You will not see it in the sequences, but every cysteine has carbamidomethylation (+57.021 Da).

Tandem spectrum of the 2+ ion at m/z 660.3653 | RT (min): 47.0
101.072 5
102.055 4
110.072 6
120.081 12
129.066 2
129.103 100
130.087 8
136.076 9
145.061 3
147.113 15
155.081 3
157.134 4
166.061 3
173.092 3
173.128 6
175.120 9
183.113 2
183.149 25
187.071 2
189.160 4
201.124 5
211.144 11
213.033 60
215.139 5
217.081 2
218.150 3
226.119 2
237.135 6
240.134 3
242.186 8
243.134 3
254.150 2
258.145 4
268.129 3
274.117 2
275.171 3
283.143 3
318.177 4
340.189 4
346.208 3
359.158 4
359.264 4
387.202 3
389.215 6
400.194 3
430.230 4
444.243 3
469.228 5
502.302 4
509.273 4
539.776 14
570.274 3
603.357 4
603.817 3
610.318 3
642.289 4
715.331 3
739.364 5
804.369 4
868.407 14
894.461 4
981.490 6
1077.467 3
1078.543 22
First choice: LKPIEETYAQK
Assignment confidence: high, 99%
Close rivals: none close
Modified residues: none
Calculated mass: 1318.7133 Da
Precursor mass error: +2.1 ppm
Bonds covered: 10 of 10
Organism: Caenorhabditis elegans
Observed mass: 1318.716 Da
Stretches of unproven order: none
Identified fragments:
101.072 5 imm(Q)
102.055 4 imm(E)
110.072 6 ?
120.081 12 ?
129.066 2 ?
129.103 100 y(1)-H2O
130.087 8 y(1)-NH3
136.076 9 imm(Y)
145.061 3 ?
147.113 15 y(1)
155.081 3 ?
157.134 4 ?
166.061 3 ?
173.092 3 ?
173.128 6 ?
175.120 9 ?
183.113 2 ?
183.149 25 ?
187.071 2 ?
189.160 4 ?
201.124 5 ?
211.144 11 ?
213.033 60 ?
215.139 5 ?
217.081 2 ?
218.150 3 ?
226.119 2 ?
237.135 6 ?
240.134 3 ?
242.186 8 b(2)
243.134 3 ?
254.150 2 ?
258.145 4 y(2)-NH3
268.129 3 ?
274.117 2 ?
275.171 3 y(2)
283.143 3 ?
318.177 4 ?
340.189 4 PIE internal
346.208 3 y(3)
359.158 4 ?
359.264 4 ?
387.202 3 ?
389.215 6 ?
400.194 3 ?
430.230 4 ?
444.243 3 ?
469.228 5 PIEE internal
502.302 4 ?
509.273 4 y(4)
539.776 14 y(9)(2+)
570.274 3 PIEET internal
603.357 4 ?
603.817 3 y(10)(2+)
610.318 3 y(5)
642.289 4 ?
715.331 3 ?
739.364 5 y(6)
804.369 4 ?
868.407 14 y(7)
894.461 4 ?
981.490 6 y(8)
1077.467 3 ?
1078.543 22 y(9)

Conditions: Species listed for the study: Caenorhabditis elegans and Homo sapiens. The protein sample was treated with trypsin for digestion. Instrument and fragmentation method: Q Exactive HF, HCD.